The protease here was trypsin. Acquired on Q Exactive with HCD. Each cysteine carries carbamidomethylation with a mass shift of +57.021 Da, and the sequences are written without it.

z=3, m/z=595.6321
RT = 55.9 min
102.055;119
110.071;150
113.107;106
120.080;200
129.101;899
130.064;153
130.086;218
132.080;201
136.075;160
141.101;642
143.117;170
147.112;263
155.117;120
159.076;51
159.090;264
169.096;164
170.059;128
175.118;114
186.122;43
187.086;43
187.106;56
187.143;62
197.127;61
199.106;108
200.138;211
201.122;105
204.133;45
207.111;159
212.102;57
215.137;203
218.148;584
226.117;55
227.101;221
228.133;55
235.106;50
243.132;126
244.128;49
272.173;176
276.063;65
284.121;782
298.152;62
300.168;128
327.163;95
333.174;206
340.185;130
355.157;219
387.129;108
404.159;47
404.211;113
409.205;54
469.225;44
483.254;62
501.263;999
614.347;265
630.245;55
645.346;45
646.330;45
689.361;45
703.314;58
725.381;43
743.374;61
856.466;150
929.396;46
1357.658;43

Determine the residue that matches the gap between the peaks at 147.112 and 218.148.
That is a gap of 71.036, so it matches alanine (A) (residue mass 71.037).

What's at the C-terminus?
The residue is lysine (K).

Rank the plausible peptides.
LWKDCPELELPADAK - 0.99

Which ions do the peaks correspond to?
102.055: imm E
129.101: y1-H2O
130.086: y1-NH3
147.112: y1
159.090: imm W
200.138: y2-H2O
201.122: y2-NH3
218.148: y2
272.173: a2
284.121: PAD internal
300.168: b2
333.174: y3
340.185: PEL internal
355.157: PADA internal
387.129: CPE internal
404.159: KDC internal
404.211: y4
469.225: PELE internal
483.254: y5-H2O
501.263: y5
614.347: y6
703.314: b5
725.381: y7-H2O
856.466: y8